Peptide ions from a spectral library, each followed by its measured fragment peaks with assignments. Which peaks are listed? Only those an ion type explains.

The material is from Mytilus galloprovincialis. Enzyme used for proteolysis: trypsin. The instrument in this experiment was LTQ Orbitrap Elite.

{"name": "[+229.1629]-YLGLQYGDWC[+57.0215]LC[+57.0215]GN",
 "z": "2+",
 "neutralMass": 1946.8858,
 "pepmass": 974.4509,
 "ions": {"133.0429": [28, "imm. C(cam)"], "136.0754": [25, "imm. Y"], "159.0919": [76, "imm. W"], "230.1700": [71, "intact tag"], "336.1192": [14, "int(YGD)"], "350.1121": [13, "y3"], "393.2329": [43, "b1"], "506.3180": [42, "b2"], "563.3380": [100, "b3"], "648.4264": [20, "a4"], "676.4220": [69, "b4"], "776.4851": [26, "a5"], "804.4808": [76, "b5"], "1139.5912": [91, "b8"]}}
Chance of being right: 99%

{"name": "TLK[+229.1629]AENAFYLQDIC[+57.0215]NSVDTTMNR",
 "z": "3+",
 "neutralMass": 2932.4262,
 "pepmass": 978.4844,
 "ions": {"120.0807": [39, "imm. F"], "133.0432": [16, "imm. C(cam)"], "136.0758": [57, "imm. Y"], "158.0928": [18, "y1-NH3"], "175.1195": [22, "y1"], "187.1446": [15, "a2"], "230.1701": [100, "intact tag"], "242.1506": [15, "int(LQ)"], "244.0925": [27, "int(EN)"], "272.1360": [17, "y2-NH3"], "275.0827": [13, "int(C[+57.0215]N)"], "289.1626": [16, "y2"], "315.1302": [17, "int(AEN)"], "357.1769": [40, "int(LQD)"], "386.1677": [14, "int(AENA)"], "420.2027": [24, "y3"], "429.3013": [17, "int(K[+229.1629]A)"], "471.3503": [16, "int(LK[+229.1629])"], "521.2503": [20, "y4"], "544.4019": [13, "a3"], "572.3972": [64, "b3"], "622.2974": [95, "y5"], "643.4342": [36, "b4"], "737.3246": [35, "y6"], "772.4763": [35, "b5"], "836.3925": [15, "y7"], "886.5215": [46, "b6"], "923.4268": [29, "y8"], "929.5593": [22, "a7"], "957.5553": [57, "b7"], "1037.4617": [30, "y9"], "1104.6250": [74, "b8"], "1197.4913": [78, "y10"], "1267.6855": [15, "b9"], "1310.5762": [36, "y11"], "1425.6008": [29, "y12"], "1536.6466": [15, "y13-NH3"], "1553.6570": [30, "y13"]}}
Chance of being right: 99%

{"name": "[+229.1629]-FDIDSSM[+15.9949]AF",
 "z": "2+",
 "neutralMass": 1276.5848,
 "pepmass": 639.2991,
 "ions": {"120.0807": [21, "imm. F"], "166.0866": [24, "y1"], "230.1704": [22, "intact tag"], "237.1245": [8, "y2"], "349.2447": [8, "a1"], "377.2402": [10, "b1"], "492.2660": [100, "b2"], "577.3529": [7, "a3"], "605.3506": [45, "b3"], "720.3773": [62, "b4"], "789.3969": [20, "b5-H2O"], "807.4100": [36, "b5"], "876.4308": [47, "b6-H2O"], "894.4382": [19, "b6"]}}
Chance of being right: 99%